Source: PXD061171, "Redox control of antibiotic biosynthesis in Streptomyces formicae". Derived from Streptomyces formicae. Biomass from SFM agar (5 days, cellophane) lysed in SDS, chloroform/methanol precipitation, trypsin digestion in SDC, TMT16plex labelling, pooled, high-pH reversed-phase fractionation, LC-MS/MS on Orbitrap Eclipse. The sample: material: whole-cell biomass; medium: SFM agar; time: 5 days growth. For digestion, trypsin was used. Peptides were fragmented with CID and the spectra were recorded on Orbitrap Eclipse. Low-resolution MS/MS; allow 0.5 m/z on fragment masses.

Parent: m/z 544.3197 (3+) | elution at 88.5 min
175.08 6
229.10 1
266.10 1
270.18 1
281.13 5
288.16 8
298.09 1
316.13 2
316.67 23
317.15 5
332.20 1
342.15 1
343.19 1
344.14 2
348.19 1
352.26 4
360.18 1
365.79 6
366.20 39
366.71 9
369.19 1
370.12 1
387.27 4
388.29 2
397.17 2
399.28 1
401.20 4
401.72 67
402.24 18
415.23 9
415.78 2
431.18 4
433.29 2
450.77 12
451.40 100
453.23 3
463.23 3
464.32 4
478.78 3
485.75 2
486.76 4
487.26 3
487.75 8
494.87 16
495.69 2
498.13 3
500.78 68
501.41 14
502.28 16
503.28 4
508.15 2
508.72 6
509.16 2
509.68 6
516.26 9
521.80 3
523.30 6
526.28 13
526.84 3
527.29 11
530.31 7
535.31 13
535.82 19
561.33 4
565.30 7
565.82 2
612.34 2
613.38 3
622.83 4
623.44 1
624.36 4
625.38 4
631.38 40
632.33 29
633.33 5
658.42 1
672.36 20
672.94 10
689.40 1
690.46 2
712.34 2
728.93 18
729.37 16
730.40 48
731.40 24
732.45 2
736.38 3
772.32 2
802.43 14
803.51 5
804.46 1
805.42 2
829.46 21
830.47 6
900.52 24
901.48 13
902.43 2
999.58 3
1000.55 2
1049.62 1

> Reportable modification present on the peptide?
Yep: a TMTpro tag on the N-terminus.

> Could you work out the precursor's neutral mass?
The calculation (m/z − 1.00728) × 3 returns 1629.937 Da.

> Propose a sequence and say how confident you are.
(+304.21)-QQAVAVVEDVLR
Assignment confidence: 0.99
Lower-ranked matches: n/a

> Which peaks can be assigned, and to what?
451.40 b6++; 500.78 b7++ or y9++; 401.72 b5++; 730.40 y6+; 631.38 y5+; 366.20 y6++; 900.52 y8+; 829.46 y7+; 672.36 b10++; 535.82 y10++; 728.93 b11++; 502.28 y4+; 802.43 b5+; 450.77 y8++; 415.23 y7++; 288.16 y2+; 565.30 b8++; 830.47 y7+ isotope; 175.08 y1+; 803.51 b5+ isotope; 561.33 b2+; 503.28 y4+ isotope; 387.27 y3+; 622.83 b9++; 999.58 y9+; 613.38 y5-H2O+; 316.13 y5++; 433.29 b1+

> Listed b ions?
b1, b2, b5, b6, b8, b9, b10 and b11.